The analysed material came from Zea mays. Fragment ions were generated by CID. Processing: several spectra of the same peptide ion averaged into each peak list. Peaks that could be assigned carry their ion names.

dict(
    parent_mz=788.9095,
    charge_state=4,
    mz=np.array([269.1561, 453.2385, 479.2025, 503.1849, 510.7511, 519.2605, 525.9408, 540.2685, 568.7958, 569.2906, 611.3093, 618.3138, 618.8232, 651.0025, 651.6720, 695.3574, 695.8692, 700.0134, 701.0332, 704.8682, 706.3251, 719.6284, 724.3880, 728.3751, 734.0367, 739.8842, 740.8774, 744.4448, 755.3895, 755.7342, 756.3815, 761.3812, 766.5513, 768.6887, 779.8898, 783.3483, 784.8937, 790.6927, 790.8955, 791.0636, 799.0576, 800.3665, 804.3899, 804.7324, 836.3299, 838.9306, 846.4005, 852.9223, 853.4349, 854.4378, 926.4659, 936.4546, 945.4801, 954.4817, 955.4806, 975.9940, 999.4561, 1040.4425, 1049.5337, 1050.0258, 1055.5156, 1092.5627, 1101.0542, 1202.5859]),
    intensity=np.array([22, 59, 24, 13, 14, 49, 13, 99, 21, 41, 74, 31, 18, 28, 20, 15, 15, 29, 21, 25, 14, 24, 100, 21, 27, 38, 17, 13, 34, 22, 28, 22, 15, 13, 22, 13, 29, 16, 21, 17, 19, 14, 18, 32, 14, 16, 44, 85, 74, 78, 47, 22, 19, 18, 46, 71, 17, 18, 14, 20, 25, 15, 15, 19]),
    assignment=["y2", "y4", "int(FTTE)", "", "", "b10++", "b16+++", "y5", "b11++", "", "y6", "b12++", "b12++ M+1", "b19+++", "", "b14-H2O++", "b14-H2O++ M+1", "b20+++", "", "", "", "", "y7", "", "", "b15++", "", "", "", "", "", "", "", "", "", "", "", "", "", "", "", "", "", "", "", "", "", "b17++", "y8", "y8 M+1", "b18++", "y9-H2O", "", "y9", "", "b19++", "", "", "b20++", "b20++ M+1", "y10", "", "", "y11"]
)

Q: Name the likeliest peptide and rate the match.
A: HLVAAGHDVHVVTAAPEFVFTTEIASPSLH (99%)

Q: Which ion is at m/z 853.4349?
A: The peak at m/z 853.4349 is the ion y8, which here means the last 8 residues (EIASPSLH), charge 1+.

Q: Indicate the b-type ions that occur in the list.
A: b10, b11, b12, b15, b16, b17, b18, b19 and b20.

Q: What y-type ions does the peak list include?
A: y2, y4, y5, y6, y7, y8, y9, y10 and y11.